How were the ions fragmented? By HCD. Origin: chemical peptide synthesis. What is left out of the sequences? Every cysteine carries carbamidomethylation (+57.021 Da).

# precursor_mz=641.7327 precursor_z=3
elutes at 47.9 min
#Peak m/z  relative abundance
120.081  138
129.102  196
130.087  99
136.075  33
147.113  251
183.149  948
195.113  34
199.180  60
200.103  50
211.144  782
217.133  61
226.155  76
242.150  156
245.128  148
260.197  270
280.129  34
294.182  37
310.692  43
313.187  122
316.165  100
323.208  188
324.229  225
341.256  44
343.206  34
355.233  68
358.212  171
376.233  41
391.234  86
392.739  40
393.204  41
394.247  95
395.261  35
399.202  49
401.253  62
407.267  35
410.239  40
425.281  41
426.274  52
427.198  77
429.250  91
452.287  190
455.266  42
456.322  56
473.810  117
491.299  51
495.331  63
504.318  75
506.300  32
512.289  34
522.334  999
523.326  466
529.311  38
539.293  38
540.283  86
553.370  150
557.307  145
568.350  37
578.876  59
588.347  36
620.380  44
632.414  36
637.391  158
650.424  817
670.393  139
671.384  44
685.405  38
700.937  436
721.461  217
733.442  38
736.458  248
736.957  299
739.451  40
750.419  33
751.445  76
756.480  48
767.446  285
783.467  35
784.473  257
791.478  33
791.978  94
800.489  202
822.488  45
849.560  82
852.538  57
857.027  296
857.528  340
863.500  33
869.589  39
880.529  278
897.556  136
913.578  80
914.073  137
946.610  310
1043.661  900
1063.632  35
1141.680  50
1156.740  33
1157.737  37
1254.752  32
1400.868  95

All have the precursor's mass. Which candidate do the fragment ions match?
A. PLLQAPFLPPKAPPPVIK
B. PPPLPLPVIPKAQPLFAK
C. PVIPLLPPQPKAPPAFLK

A (PLLQAPFLPPKAPPPVIK). Looking at matched b and y ions, we get 28 for A, 3 for B and 4 for C.

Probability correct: 0.99
Fragment assignments: {"imm F": 120.081, "y1-H2O": 129.102, "y1-NH3": 130.087, "y1": 147.113, "a2": 183.149, "internal PP": 195.113, "internal QA": 200.103, "b2": 211.144, "internal PF-CO": 217.133, "internal PK": 226.155, "internal LQ": 242.150, "internal PF": 245.128, "y2": 260.197, "internal PPV": 294.182, "internal LQA": 313.187, "internal APF": 316.165, "internal PPK": 323.208, "b3": 324.229, "y3-H2O": 341.256, "internal LLQ": 355.233, "internal PFL": 358.212, "internal PPPV": 391.234, "internal PPKA": 394.247, "internal PPVI": 407.267, "internal LQAP": 410.239, "y8^2+": 425.281, "internal LLQA": 426.274, "internal APFL": 429.250, "b4": 452.287, "internal PFLP": 455.266, "y4": 456.322, "y9^2+": 473.810, "internal PPKAP": 491.299, "a5": 495.331, "internal PPPVI": 504.318, "b5-NH3": 506.300, "y10^2+": 522.334, "b5": 523.326, "y5": 553.370, "y11^2+": 578.876, "internal PPKAPP": 588.347, "b6": 620.380, "b12^2+": 637.391, "y6": 650.424, "y13^2+": 700.937, "y7": 721.461, "y14^2+": 736.458, "y14^2+ M+1": 736.957, "a7": 739.451, "b7-NH3": 750.419, "b7": 767.446, "y15-NH3^2+": 791.978, "y15^2+": 800.489, "y8": 849.560, "a8": 852.538, "y16^2+": 857.027, "y16^2+ M+1": 857.528, "b8-NH3": 863.500, "b8": 880.529, "y17^2+": 913.578, "y17^2+ M+1": 914.073, "y9": 946.610, "y10": 1043.661, "y11": 1156.740, "y11 M+1": 1157.737, "y13": 1400.868}